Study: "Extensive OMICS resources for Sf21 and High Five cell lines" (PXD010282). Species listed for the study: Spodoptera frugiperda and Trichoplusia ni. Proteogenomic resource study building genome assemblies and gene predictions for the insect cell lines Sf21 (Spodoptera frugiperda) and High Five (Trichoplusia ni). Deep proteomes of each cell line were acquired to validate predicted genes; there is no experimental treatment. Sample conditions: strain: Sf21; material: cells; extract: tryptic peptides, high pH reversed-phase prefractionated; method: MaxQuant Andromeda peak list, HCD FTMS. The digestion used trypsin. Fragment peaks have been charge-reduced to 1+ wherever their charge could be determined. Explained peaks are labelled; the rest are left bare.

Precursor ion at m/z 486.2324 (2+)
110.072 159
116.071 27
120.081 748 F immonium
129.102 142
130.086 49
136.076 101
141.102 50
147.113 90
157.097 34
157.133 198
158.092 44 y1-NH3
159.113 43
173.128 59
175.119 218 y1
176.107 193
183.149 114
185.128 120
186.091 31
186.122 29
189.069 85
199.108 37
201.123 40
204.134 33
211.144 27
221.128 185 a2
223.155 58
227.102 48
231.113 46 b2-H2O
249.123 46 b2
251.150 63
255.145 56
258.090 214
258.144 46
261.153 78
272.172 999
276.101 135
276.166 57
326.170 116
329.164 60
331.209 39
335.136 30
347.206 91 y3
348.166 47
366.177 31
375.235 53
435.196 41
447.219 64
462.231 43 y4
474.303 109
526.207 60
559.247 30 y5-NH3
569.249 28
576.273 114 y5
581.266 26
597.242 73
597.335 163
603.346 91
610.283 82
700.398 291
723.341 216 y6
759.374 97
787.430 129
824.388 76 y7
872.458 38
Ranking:
- FTFNDTAR (firm)
Elemental formula: C43H62N12O14; Calculated monoisotopic mass: 970.4508 Da; Explained intensity: 27%; Bond coverage: 6 of 7; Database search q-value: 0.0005; Measured neutral mass: 970.450 Da; Residues the ladder does not order: T6-A7